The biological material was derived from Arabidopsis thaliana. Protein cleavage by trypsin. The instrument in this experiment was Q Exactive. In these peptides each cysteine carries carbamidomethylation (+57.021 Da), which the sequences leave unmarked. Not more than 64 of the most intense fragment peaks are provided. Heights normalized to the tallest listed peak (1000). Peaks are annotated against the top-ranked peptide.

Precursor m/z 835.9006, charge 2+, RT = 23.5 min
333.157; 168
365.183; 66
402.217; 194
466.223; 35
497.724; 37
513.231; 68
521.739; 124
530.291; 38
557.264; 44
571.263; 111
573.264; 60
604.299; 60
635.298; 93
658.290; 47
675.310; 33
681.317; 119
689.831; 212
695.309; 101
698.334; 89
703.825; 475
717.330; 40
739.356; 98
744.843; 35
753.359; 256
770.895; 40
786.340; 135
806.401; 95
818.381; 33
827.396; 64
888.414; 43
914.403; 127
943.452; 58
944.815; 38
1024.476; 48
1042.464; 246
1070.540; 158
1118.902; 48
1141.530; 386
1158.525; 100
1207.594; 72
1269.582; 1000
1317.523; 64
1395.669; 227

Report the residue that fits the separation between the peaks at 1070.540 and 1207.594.
Spacing 137.054 -> histidine (H), residue mass 137.059.

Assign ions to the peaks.
402.217	y3
1070.540	y9
1207.594	y10
604.299	y10^2+
1395.669	y12
698.334	y12^2+
333.157	b3
786.340	b7
914.403	b8
1042.464	b9
521.739	b9^2+
1141.530	b10
571.263	b10^2+
1269.582	b11
635.298	b11^2+
703.825	b12^2+
753.359	b13^2+
689.831	y12-NH3^2+
695.309	b12-NH3^2+
744.843	b13-NH3^2+
827.396	prec-NH3^2+

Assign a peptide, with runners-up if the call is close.
FQGMHGQQQVQHVF, confident

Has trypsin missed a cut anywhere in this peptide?
Zero.

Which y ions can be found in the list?
y3, y9, y10 and y12.

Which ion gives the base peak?
Ion: b11. m/z: 1269.582. Corresponds to the first 11 residues (FQGMHGQQQVQ), charge 1+.